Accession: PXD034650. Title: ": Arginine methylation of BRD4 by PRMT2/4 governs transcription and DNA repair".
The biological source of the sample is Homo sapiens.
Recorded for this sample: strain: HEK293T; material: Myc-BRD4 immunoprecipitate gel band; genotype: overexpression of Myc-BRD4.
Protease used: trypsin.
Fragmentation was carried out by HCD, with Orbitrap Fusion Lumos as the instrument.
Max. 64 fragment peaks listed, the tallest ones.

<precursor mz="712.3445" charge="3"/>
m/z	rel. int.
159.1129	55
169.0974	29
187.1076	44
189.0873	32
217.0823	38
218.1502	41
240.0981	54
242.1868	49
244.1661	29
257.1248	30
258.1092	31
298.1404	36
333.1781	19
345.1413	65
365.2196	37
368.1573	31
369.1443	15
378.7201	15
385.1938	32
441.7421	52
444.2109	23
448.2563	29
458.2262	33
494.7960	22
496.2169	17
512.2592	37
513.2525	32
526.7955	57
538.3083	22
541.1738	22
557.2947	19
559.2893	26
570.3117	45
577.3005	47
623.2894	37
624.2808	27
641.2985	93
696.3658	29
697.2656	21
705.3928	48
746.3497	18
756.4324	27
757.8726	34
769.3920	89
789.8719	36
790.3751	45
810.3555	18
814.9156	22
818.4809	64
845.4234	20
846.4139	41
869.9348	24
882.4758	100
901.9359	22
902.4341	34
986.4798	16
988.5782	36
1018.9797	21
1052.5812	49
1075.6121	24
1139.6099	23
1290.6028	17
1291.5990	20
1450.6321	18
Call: VSEQLKC[+57.0215]C[+47.9847]SGILKEM[+15.9949]FAK
Conf.: 0.90
Modified residues: carbamidomethylation on C7, trioxidation on C8 and oxidation on M15
Error: +0.4 ppm
Share of listed intensity explained: 78%
Bonds covered: 13 of 17
Precursor neutral mass: 2134.012 Da
Residues the ladder does not order: V1-S2, E3-Q4, G10-I11, A17-K18
Fragment annotation:
a(2)+	159.1129
b(2)-H2O+	169.0974
b(2)+	187.1076
internal SE-CO	189.0873
internal SE	217.0823
y(2)+	218.1502
internal EQ-H2O	240.0981
internal LK	242.1868
internal EQ	258.1092
b(3)-H2O+	298.1404
internal SEQ	345.1413
y(3)+	365.2196
y(7)++	441.7421
b(4)+	444.2109
y(4)-CH4SO+	448.2563
internal SEQL	458.2262
y(9)-CH4SO++	494.7960
y(4)+	512.2592
y(9)++	526.7955
y(10)-CH4SO++	538.3083
b(5)+	557.2947
y(10)++	570.3117
y(5)-CH4SO+	577.3005
y(5)-H2O+	623.2894
y(5)+	641.2985
y(6)-CH4SO+	705.3928
y(13)-CH4SO++	757.8726
y(6)+	769.3920
y(13)++	789.8719
y(13)++ isotope	790.3751
y(7)-CH4SO+	818.4809
b(7)+	845.4234
y(14)++	846.4139
y(7)+	882.4758
y(15)-NH3++	901.9359
y(15)-NH3++ isotope	902.4341
y(9)-CH4SO+	988.5782
y(9)+	1052.5812
y(10)-CH4SO+	1075.6121
y(10)+	1139.6099
y(11)+	1290.6028
y(11)+ isotope	1291.5990
y(12)+	1450.6321